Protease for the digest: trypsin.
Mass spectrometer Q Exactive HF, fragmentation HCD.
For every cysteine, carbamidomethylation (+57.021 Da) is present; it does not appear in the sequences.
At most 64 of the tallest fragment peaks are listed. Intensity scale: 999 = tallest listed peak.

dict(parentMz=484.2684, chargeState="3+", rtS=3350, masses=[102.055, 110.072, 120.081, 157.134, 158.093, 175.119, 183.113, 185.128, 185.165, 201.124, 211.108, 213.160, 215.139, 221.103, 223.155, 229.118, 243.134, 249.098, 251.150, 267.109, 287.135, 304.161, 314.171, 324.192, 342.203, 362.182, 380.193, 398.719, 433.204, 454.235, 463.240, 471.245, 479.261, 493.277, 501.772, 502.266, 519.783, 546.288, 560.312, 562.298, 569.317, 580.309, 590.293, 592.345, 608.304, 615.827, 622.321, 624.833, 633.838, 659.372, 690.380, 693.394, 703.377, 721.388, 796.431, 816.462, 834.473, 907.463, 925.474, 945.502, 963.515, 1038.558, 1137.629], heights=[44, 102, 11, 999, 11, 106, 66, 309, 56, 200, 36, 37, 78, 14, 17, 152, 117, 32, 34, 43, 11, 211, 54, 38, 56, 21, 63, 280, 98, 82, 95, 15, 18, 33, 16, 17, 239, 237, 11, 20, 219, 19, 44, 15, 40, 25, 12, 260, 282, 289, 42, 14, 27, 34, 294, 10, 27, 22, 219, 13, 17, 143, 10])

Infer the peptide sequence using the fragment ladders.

Taking the precursor at m/z 484.2684 with its charge of 3+, we get a neutral mass of 1449.783 Da.

Beginning at water plus a proton (19.018), read the y ions from the C-terminus:
y1 175.119: +156.101 = R
y2 304.161: +129.042 = E
y3 433.204: +129.043 = E
y4 546.288: +113.084 = L/I
y5 659.372: +113.084 = L/I
y6 796.431: +137.059 = H
y7 925.474: +129.043 = E
y8 1038.558: +113.084 = L/I
y9 1137.629: +99.071 = V
MH+ exceeds the last y ion by 313.16, corresponding to a gap, left open

The b-ion series, read from the N-terminus, with a start of 1.007 (one proton):
b2 185.128: +184.121 = a gap, perhaps A + L/I
b3 314.171: +129.043 = E

Putting the steps together: {184.121}EVLEHLLEER. This is not a full sequence. Each L may be isoleucine.

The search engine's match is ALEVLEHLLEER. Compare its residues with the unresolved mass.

184.121: AL, 184.121 by calculation
The peptide's calculated mass is 1449.783 Da.

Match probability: 99%
Assigned peaks:
102.055	Imm-E
110.072	Imm-H
157.134	a2
158.093	y1-17
175.119	y1
185.128	b2
185.165	int(VL-28)
201.124	int(EV-28)
211.108	int(EV-18)
213.160	int(VL)
215.139	int(LE-28)
223.155	int(HL-28)
229.118	int(EV)
243.134	int(LE)
249.098	int(EH-18)
251.150	int(HL)
267.109	int(EH)
287.135	y2-17
304.161	y2
314.171	b3
324.192	int(LEV-18)
342.203	int(LEV)
362.182	int(LEH-18)
380.193	int(LEH)
398.719	y6(2+)
433.204	y3
454.235	y7-18(2+)
463.240	y7(2+)
471.245	int(EVLE)
479.261	int(VLEH)
493.277	int(LEHL)
519.783	y8(2+)
546.288	y4
560.312	y9-18(2+)
569.317	y9(2+)
624.833	y10-18(2+)
633.838	y10(2+)
659.372	y5
690.380	y11(2+)
796.431	y6
907.463	y7-18
925.474	y7
1038.558	y8
1137.629	y9